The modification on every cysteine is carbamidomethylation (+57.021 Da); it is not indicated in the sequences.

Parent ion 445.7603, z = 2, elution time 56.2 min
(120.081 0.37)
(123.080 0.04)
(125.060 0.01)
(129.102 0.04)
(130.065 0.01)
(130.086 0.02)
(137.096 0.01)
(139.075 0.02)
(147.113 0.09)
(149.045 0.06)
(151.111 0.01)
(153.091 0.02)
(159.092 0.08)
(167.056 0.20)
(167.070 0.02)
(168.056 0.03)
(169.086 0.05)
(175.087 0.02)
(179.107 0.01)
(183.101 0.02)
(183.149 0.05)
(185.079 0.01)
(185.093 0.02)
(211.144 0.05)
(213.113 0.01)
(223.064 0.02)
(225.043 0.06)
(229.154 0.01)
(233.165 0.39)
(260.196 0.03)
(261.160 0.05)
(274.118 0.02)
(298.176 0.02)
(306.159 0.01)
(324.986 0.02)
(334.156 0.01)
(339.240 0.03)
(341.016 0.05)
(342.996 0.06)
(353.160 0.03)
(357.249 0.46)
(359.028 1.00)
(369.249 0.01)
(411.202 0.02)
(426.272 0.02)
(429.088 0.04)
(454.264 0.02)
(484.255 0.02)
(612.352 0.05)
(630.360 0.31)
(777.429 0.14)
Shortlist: {"LFWSPLK": 0.98}
PTMs: none; Formula: C46H67N9O9; Monoisotopic mass: 889.5062 Da; Matched intensity: 54%; Bond coverage: 5 of 6; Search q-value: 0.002; Observed mass: 889.506 Da
Fragment ions: 120.081 imm F, 129.102 y1-H2O+, 130.086 y1-NH3+, 147.113 y1+, 159.092 imm W, 183.149 internal PL-CO, 185.093 internal SP, 211.144 internal PL, 233.165 a2+, 260.196 y2+, 261.160 b2+, 274.118 internal WS, 298.176 internal SPL, 306.159 internal FW-CO, 334.156 internal FW, 339.240 y3-H2O+, 357.249 y3+, 426.272 y4-H2O+, 484.255 internal WSPL, 612.352 y5-H2O+, 630.360 y5+, 777.429 y6+

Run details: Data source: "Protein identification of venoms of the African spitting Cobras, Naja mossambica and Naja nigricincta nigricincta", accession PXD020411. Species in the dataset: Naja mossambica and Naja nigricincta nigricincta. Experimental condition: material: venom; extract: unstained SDS-PAGE, in-gel trypsin digestion; method: DDA re-run with precursor exclusion list. The proteins had been digested by trypsin.